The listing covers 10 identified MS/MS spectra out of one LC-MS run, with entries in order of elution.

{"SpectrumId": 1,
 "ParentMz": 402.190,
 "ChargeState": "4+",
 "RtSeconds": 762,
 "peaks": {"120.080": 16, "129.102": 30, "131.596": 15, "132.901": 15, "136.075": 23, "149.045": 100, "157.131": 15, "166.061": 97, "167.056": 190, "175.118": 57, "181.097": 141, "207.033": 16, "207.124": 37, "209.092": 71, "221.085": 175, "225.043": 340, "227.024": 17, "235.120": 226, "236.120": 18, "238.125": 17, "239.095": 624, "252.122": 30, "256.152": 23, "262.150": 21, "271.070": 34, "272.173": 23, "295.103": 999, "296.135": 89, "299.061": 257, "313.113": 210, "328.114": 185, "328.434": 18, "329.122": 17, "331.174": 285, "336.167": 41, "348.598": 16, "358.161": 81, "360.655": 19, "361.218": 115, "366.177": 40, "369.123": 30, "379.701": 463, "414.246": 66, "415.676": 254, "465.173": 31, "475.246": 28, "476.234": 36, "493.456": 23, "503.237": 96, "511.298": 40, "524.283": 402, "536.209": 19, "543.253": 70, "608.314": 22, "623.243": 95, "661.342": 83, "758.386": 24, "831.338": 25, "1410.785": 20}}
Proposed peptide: QPSAHPDDPHYVSR
Match probability: 0.99
Taxon: Paracoccus denitrificans
Fragment assignments: 379.701 is y6++, 524.283 is y4, 331.174 is y5++, 415.676 is b8-H2O++, 328.114 is internal-PDD, 361.218 is y3, 503.237 is b5-H2O, 296.135 is internal-SAH, 661.342 is y5, 358.161 is b7-H2O++, 209.092 is b2-NH3, 543.253 is y9++, 175.118 is y1, 366.177 is b4-H2O, 465.173 is internal-HPDD, 252.122 is b5-H2O++, 758.386 is y6, 136.075 is Imm-Y, 262.150 is y2

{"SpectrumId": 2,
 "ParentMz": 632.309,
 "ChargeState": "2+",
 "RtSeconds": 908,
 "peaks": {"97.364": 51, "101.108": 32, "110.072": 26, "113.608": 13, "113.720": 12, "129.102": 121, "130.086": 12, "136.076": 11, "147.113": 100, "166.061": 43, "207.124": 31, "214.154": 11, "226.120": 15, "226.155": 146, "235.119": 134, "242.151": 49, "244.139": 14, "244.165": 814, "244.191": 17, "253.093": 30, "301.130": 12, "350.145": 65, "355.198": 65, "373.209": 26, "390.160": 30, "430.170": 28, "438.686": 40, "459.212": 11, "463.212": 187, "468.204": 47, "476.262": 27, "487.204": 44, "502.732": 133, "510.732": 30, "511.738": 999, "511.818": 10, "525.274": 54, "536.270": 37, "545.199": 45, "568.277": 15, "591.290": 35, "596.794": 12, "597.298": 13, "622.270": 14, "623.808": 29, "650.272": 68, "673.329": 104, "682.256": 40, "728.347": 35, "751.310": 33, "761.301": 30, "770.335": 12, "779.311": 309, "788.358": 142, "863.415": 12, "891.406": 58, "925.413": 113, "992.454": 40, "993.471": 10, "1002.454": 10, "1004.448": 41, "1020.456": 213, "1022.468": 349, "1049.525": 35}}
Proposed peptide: AGIPHDHYEPK
Match probability: 0.99
Fragment assignments: 511.738 is y8++, 244.165 is y2, 1022.468 is y8, 779.311 is internal-PHDHYE, 1020.456 is b9, 463.212 is y7++, 226.155 is y2-H2O, 788.358 is y6, 235.119 is internal-PH, 502.732 is y8-H2O++, 129.102 is y1-H2O, 925.413 is y7, 673.329 is y5, 147.113 is y1, 650.272 is internal-PHDHY, 355.198 is y3-H2O, 350.145 is internal-PHD, 891.406 is b8, 242.151 is b3, 545.199 is internal-DHYE, 487.204 is internal-PHDH, 1004.448 is y8-H2O, 992.454 is a9, 536.270 is y4, 728.347 is b7, 591.290 is b6, 101.108 is Imm-K, 207.124 is internal-PH-CO, 253.093 is internal-HD, 510.732 is b9++, 430.170 is internal-HYE, 476.262 is b5, 110.072 is Imm-H, 373.209 is y3, 568.277 is y9++, 597.298 is y10++ isotope, 301.130 is internal-HY, 596.794 is y10++, 863.415 is a8, 130.086 is y1-NH3, 136.076 is Imm-Y, 214.154 is a3, 1002.454 is b9-H2O

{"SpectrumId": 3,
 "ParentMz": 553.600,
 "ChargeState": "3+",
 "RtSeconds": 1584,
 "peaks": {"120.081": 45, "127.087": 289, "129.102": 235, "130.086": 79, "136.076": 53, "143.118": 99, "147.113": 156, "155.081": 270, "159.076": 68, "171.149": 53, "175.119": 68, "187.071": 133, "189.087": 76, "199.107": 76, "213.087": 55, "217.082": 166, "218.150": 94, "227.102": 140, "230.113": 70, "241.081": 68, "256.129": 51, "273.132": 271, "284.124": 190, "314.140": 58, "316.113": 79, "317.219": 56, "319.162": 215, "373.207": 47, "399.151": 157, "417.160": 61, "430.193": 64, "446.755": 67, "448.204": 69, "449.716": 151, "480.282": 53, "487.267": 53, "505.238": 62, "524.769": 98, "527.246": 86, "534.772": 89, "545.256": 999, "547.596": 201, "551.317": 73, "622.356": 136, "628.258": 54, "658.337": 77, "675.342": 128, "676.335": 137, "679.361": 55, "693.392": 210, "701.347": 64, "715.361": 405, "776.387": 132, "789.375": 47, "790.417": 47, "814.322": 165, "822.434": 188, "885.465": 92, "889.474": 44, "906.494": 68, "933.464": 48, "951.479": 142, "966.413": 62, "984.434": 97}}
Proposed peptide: QEGSKDEGLGLPEGDK
Match probability: 0.99
Taxon: Paracoccus denitrificans
Fragment assignments: 545.256 is y5, 715.361 is y7, 273.132 is y5++, 129.102 is y1-H2O, 319.162 is y3, 547.596 is p-H2O+++, 814.322 is b8-NH3, 399.151 is internal-PEGD, 147.113 is y1, 227.102 is internal-PE, 187.071 is internal-EG, 984.434 is b10-NH3, 885.465 is y9, 527.246 is y5-H2O, 130.086 is y1-NH3, 658.337 is y6, 199.107 is internal-PE-CO, 230.113 is a2, 448.204 is y4, 159.076 is internal-EG-CO, 241.081 is b2-NH3, 430.193 is y4-H2O, 701.347 is y14++, 314.140 is b6-H2O++, 628.258 is b6-NH3
Looks chimeric with: GPEEAAAYVAK/2 at m/z 553.28, with 155.081 is b2, 218.150 is y2, 284.124 is b3, 317.219 is y3, 480.282 is y4, 551.317 is y5, 622.356 is y6, 693.392 is y7, 822.434 is y8, 951.479 is y9

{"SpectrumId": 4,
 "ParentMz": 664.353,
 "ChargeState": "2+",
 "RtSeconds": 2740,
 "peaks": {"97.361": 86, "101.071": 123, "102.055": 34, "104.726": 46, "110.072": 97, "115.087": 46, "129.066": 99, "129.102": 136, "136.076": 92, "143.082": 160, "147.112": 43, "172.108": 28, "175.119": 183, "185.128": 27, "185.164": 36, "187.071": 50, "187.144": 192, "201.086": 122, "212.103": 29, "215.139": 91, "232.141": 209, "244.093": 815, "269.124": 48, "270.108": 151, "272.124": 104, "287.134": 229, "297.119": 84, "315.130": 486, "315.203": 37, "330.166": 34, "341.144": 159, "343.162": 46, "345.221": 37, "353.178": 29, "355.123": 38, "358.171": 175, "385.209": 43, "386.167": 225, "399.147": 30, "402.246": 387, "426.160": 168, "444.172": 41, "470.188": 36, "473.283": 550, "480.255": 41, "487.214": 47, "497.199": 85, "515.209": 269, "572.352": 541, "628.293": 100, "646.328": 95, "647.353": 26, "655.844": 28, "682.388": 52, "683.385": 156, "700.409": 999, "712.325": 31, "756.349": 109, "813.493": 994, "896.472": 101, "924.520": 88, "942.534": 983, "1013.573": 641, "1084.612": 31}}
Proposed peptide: AGDAAEIQVAGLGR
Match probability: 0.99
Taxon: Paracoccus denitrificans
Fragment assignments: 700.409 is y7, 813.493 is y8, 942.534 is y9, 244.093 is b3, 1013.573 is y10, 473.283 is y5, 572.352 is y6, 315.130 is b4, 402.246 is y4, 515.209 is b6, 287.134 is a4, 386.167 is b5, 232.141 is y2, 175.119 is y1, 358.171 is a5, 143.082 is internal-AA, 683.385 is y7-NH3, 101.071 is a2, 201.086 is internal-AE, 756.349 is b8, 272.124 is internal-AAE, 628.293 is b7, 129.066 is b2, 924.520 is y9-H2O, 497.199 is b6-H2O, 297.119 is b4-H2O, 187.071 is internal-DA, 487.214 is a6, 115.087 is internal-AA-CO, 385.209 is internal-AAEI, 345.221 is y3, 102.055 is Imm-E, 1084.612 is y11, 655.844 is p-NH3++

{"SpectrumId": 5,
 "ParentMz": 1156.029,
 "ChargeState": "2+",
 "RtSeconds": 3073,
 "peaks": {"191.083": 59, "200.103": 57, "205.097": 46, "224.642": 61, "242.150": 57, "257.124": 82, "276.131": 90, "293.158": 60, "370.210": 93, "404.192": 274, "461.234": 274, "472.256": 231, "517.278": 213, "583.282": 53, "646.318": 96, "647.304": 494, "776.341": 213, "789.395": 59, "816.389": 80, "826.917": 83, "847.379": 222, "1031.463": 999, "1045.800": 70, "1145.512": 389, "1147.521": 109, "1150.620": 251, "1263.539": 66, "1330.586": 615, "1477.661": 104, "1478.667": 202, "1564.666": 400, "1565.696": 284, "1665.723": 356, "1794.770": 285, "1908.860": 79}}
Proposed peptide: FGAQLETSFGQNPSAEGEGQEK
Match probability: 0.99
Taxon: Paracoccus denitrificans
Fragment assignments: 1031.463 is y10, 1330.586 is y13, 647.304 is y6, 1564.666 is y15, 1145.512 is y11, 1665.723 is y16, 1794.770 is y17, 404.192 is b4, 461.234 is y4, 847.379 is y8, 776.341 is y7, 517.278 is b5, 1147.521 is p-NH3++, 1477.661 is y14, 646.318 is b6, 370.210 is internal-GAQL, 276.131 is b3, 257.124 is internal-GAQ, 816.389 is b8-H2O, 200.103 is internal-AQ, 242.150 is internal-QL, 205.097 is b2

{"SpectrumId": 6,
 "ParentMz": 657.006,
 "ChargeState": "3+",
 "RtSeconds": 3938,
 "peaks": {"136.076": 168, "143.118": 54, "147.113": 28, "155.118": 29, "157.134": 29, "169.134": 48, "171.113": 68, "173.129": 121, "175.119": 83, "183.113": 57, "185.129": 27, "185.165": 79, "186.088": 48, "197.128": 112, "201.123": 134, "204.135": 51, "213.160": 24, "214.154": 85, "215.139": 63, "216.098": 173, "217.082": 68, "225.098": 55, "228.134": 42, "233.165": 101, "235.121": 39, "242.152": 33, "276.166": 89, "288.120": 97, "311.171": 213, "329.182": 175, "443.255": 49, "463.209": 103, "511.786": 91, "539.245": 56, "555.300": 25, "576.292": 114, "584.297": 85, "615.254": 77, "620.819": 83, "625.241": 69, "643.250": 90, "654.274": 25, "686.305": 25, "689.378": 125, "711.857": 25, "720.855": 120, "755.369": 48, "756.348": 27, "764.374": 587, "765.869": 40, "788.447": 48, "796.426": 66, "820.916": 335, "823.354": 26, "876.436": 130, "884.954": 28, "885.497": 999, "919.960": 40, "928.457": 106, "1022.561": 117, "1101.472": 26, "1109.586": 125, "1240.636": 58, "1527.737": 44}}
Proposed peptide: LSQISEAMSHPVLLGQCR
Match probability: 0.90
Taxon: Paracoccus denitrificans
Fragment assignments: 885.497 is y8, 764.374 is y14++, 820.916 is y15++, 311.171 is b3-H2O, 329.182 is b3, 216.098 is internal-SQ, 201.123 is b2, 876.436 is y16-NH3++, 1109.586 is y10, 689.378 is y6, 173.129 is a2, 720.855 is y13++, 1022.561 is y9, 576.292 is y5, 197.128 is internal-PV, 928.457 is y17++, 463.209 is y4, 288.120 is internal-SEA, 511.786 is y9++, 214.154 is internal-QI-CO, 620.819 is y11++, 175.119 is y1, 185.165 is internal-VL-CO, 217.082 is internal-SE, 171.113 is internal-LG, 1240.636 is y11, 183.113 is b2-H2O, 225.098 is internal-SH, 143.118 is internal-LG-CO, 443.255 is y8++, 169.134 is internal-PV-CO, 788.447 is y7, 186.088 is internal-GQ, 755.369 is y14-H2O++, 1527.737 is y14, 919.960 is y17-NH3++, 235.121 is internal-HP, 242.152 is internal-QI, 884.954 is y16++, 711.857 is y13-H2O++, 555.300 is y10++, 213.160 is internal-VL

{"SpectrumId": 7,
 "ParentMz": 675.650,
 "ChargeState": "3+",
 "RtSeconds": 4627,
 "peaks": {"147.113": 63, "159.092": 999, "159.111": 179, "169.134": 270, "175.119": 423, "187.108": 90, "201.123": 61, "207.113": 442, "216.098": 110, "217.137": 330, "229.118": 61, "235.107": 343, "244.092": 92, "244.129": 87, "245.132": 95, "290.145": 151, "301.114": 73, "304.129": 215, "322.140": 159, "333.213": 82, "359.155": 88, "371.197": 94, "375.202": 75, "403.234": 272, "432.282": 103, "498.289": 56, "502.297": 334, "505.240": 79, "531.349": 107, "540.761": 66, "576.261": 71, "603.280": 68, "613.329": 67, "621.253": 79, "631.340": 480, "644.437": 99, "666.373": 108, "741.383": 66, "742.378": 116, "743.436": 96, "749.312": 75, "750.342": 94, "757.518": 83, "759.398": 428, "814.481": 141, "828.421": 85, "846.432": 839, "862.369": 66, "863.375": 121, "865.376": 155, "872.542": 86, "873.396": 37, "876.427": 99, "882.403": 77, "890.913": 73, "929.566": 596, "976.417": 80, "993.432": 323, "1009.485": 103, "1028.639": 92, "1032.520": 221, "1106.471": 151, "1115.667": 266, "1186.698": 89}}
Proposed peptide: LMDKDFDQWSQEVLDR
Match probability: 0.99
Taxon: Paracoccus denitrificans
Fragment assignments: 159.092 is Imm-W, 846.432 is y7, 631.340 is y5, 759.398 is y6, 175.119 is y1, 502.297 is y4, 217.137 is a2, 993.432 is b8, 403.234 is y3, 1032.520 is y8, 865.376 is b7, 290.145 is y2, 742.378 is y6-NH3, 216.098 is internal-SQ, 245.132 is b2, 371.197 is y6-H2O++, 750.342 is b6, 244.092 is internal-DQ, 359.155 is internal-DKD, 244.129 is internal-DK, 828.421 is y7-H2O, 882.403 is y14-NH3++, 890.913 is y14++, 603.280 is b5, 613.329 is y5-H2O, 741.383 is y6-H2O, 201.123 is internal-EV-CO, 229.118 is internal-EV
Looks chimeric with: YASVGDIIVVSVK/2 at m/z 675.39, with 147.113 is y1, 235.107 is b2, 322.140 is b3, 333.213 is y3, 432.282 is y4, 531.349 is y5, 644.437 is y6, 757.518 is y7, 872.542 is y8, 929.566 is y9, 1028.639 is y10, 1115.667 is y11, 1186.698 is y12

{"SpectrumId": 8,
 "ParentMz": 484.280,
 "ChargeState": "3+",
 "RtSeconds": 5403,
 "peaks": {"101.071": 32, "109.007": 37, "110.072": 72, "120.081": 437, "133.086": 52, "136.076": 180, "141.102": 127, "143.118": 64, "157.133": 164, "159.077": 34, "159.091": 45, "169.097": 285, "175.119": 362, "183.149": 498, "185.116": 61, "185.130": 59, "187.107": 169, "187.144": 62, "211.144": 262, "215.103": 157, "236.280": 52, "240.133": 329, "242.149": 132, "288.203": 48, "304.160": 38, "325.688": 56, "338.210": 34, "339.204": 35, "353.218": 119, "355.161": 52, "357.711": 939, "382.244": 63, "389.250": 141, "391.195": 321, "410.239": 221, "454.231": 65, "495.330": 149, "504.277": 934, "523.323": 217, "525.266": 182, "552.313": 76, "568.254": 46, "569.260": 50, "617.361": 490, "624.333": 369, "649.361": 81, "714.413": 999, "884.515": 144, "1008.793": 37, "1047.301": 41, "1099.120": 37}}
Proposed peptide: VDPAALGLPLLSER
Match probability: 0.99
Taxon: Paracoccus denitrificans
Fragment assignments: 714.413 is y6, 357.711 is y6++, 504.277 is y4, 183.149 is internal-LP-CO, 617.361 is y5, 624.333 is b7, 175.119 is y1, 240.133 is internal-PAA, 391.195 is y3, 169.097 is internal-PA, 211.144 is internal-LP, 410.239 is internal-PAALG, 523.323 is internal-PAALGL, 187.107 is a2, 157.133 is internal-AL-CO, 215.103 is b2, 884.515 is y8, 242.149 is internal-ALG, 141.102 is internal-PA-CO, 353.218 is internal-PAAL, 454.231 is b5, 185.130 is internal-AL, 355.161 is internal-DPAA, 304.160 is y2

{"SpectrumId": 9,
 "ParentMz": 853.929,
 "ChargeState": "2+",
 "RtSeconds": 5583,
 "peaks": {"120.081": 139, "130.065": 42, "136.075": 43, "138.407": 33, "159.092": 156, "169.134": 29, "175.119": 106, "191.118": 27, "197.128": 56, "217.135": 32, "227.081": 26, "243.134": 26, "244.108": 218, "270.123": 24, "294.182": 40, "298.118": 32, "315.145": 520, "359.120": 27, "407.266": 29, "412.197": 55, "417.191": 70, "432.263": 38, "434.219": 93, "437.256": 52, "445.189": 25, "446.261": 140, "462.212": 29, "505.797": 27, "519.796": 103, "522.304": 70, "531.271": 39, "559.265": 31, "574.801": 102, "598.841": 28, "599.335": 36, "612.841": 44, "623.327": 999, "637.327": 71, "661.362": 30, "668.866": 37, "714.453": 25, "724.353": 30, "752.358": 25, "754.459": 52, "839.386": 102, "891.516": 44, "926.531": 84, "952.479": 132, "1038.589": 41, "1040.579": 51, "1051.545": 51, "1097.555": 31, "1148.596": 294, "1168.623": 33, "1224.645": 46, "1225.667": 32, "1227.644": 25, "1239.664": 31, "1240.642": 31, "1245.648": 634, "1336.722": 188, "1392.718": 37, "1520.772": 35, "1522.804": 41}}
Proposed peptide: WGAFPPVISDDTFVR
Match probability: 0.99
Taxon: Paracoccus denitrificans
Fragment assignments: 623.327 is y11++, 1245.648 is y11, 315.145 is b3, 1148.596 is y10, 244.108 is b2, 159.092 is Imm-W, 120.081 is Imm-F, 952.479 is y8, 175.119 is y1, 574.801 is y10++, 839.386 is y7, 434.219 is a4, 637.327 is y5, 522.304 is y4, 197.128 is internal-PV, 1051.545 is y9, 294.182 is internal-PPV, 531.271 is a5, 1392.718 is y12, 1520.772 is y14, 559.265 is b5, 407.266 is internal-PPVI, 169.134 is internal-PV-CO, 462.212 is b4, 1227.644 is y11-H2O, 752.358 is y6

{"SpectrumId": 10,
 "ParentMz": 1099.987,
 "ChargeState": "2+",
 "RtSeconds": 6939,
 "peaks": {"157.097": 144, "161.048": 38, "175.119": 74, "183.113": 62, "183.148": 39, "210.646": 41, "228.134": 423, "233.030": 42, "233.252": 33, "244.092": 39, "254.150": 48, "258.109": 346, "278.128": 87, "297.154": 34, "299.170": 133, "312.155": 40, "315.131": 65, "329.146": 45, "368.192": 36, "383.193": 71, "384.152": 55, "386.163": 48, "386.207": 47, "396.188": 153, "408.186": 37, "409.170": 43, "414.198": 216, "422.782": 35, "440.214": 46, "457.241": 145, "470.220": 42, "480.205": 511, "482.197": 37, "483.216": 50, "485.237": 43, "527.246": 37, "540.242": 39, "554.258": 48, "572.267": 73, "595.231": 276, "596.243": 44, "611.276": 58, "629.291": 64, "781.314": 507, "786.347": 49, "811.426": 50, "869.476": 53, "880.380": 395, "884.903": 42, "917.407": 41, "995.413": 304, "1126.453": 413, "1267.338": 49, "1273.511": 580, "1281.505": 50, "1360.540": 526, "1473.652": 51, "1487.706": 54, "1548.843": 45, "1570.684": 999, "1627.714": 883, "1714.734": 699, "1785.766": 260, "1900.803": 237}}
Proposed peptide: GVAADASGPLSFMDVWDAMCR
Match probability: 0.90
Taxon: Paracoccus denitrificans
Fragment assignments: 1570.684 is y13, 1627.714 is y14, 1714.734 is y15, 1273.511 is y10, 1360.540 is y11, 480.205 is y4, 781.314 is y6, 228.134 is b3, 1126.453 is y9, 880.380 is y7, 258.109 is internal-AAD, 995.413 is y8, 595.231 is y5, 1785.766 is y16, 1900.803 is y17, 414.198 is b5, 396.188 is b5-H2O, 457.241 is a6, 157.097 is b2, 299.170 is b4, 278.128 is y2, 175.119 is y1, 572.267 is b7, 629.291 is b8, 611.276 is b8-H2O, 1473.652 is y12, 554.258 is b7-H2O, 386.207 is a5, 329.146 is internal-AADA, 409.170 is y3, 485.237 is b6

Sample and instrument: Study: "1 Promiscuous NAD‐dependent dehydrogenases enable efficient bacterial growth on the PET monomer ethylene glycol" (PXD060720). Species of origin: Paracoccus denitrificans SD1. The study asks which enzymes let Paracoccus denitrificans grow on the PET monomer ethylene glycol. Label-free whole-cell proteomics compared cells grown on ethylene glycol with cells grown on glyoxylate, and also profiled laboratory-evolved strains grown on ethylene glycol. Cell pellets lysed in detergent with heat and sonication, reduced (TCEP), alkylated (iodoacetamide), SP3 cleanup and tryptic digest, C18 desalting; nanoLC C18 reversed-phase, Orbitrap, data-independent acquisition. Digestion enzyme: trypsin. Fragmentation was carried out by HCD, with Orbitrap Exploris 480 as the instrument.